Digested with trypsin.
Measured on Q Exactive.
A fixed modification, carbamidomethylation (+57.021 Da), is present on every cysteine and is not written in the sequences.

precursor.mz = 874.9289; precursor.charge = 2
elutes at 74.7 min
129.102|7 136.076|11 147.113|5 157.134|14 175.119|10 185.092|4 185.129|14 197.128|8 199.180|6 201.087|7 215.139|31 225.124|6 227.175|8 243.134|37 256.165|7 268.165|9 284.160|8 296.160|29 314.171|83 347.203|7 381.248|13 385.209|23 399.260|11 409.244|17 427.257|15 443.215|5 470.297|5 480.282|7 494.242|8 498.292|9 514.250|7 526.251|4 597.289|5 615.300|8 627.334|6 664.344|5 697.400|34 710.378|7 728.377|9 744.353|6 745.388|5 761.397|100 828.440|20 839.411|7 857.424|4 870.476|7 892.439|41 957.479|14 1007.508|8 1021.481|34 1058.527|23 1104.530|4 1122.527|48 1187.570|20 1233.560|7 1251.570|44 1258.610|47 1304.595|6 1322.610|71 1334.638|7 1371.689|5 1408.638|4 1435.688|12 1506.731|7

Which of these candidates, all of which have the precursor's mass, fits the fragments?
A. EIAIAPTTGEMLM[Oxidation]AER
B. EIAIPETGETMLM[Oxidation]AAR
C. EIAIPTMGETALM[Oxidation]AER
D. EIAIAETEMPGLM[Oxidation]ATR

Pick D, EIAIAETEMPGLM[Oxidation]ATR. Matching the b and y ions to the spectrum gives 9 for A, 7 for B, 7 for C and 19 for D.

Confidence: confident
Marked peaks: 157.134: internal-IA-CO, 175.119: y(1), 185.129: internal-IA, 201.087: internal-AE, 215.139: a(2), 225.124: b(2)-H2O, 243.134: b(2), 256.165: internal-AIA, 268.165: internal-PGL, 296.160: b(3)-H2O, 314.171: b(3), 347.203: y(3), 385.209: internal-AIAE, 399.260: a(4), 409.244: b(4)-H2O, 427.257: b(4), 470.297: a(5), 480.282: b(5)-H2O, 494.242: y(4), 498.292: b(5), 627.334: b(6), 664.344: y(6), 697.400: y(7)-CH4SO, 710.378: b(7)-H2O, 728.377: b(7), 761.397: y(7), 828.440: y(8)-CH4SO, 839.411: b(8)-H2O, 857.424: b(8), 892.439: y(8), 957.479: y(9)-CH4SO, 1021.481: y(9), 1058.527: y(10)-CH4SO, 1122.527: y(10), 1187.570: y(11)-CH4SO, 1233.560: y(11)-H2O, 1251.570: y(11), 1258.610: y(12)-CH4SO, 1304.595: y(12)-H2O, 1322.610: y(12), 1371.689: y(13)-CH4SO, 1435.688: y(13), 1506.731: y(14)